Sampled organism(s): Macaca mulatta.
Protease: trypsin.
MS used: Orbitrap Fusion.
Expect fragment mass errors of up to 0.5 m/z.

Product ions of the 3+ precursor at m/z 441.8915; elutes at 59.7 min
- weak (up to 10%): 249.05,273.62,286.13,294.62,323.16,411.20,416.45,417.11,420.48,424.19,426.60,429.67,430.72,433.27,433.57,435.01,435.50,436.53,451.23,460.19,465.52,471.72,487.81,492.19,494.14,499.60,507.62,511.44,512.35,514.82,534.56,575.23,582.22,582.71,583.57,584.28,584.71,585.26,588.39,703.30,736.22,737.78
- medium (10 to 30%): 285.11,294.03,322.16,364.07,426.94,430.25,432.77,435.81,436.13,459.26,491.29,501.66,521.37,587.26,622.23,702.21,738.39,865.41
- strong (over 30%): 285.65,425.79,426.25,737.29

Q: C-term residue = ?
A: The residue is arginine (R).

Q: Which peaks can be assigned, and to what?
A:
y4^2 294.03
y2 322.16
y6^2 417.11
b4^2 433.27
precursor-H2O^3 436.13
y3 459.26
y3+i 460.19
b1 491.29
b1+i 492.19
b5^2 501.66
b6^2 575.23
y4 587.26
y4+i 588.39
b2 622.23
y5 702.21
y5+i 703.30
b3 737.29
b4 865.41

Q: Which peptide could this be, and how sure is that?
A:
- [+304.2071]-WMDQHFR, probability 99%

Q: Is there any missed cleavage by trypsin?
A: No, none.